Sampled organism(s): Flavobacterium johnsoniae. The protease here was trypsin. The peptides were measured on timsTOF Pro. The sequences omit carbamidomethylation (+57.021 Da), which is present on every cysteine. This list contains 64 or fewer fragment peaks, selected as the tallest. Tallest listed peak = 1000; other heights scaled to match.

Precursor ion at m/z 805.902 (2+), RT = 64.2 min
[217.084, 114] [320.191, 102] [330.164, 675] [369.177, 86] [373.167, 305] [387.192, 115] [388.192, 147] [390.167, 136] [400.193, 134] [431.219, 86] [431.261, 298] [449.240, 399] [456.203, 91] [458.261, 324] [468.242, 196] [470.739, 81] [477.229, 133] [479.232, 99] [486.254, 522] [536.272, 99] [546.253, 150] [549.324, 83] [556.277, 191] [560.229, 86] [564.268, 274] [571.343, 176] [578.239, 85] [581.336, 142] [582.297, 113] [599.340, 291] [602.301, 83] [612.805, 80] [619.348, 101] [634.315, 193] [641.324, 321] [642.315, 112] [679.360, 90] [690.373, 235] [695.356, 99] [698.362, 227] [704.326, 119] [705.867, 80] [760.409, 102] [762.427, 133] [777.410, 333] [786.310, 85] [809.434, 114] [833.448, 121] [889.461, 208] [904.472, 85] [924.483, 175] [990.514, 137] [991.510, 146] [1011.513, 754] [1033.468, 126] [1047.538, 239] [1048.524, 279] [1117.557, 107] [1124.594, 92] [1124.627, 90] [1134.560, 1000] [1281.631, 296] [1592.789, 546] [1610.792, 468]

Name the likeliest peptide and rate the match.
#1 SELFSGTEDTINLGK 0.99

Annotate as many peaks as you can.
y4 (431.261), y7 +DTI (760.409), y8 +E (889.461), y9 +T (990.514), y10 +G (1047.538), y11 +S (1134.560), y12 +F (1281.631), y12^2 (641.324), b2 +SE (217.084), b3 +L (330.164), b4 +F (477.229), b5 +S (564.268), y11-NH3 (1117.557), b5-H2O (546.253), b7-H2O (704.326), a4 (449.240), a5 (536.272), parent (1610.792)
Likely also present: LSADVISFSAAQSSVK [z=2] - b5 (486.254), b6 (599.340), y7 (690.373), y8 (777.410), y9 (924.483), b10 (991.510), y10 (1011.513), y11 (1124.594)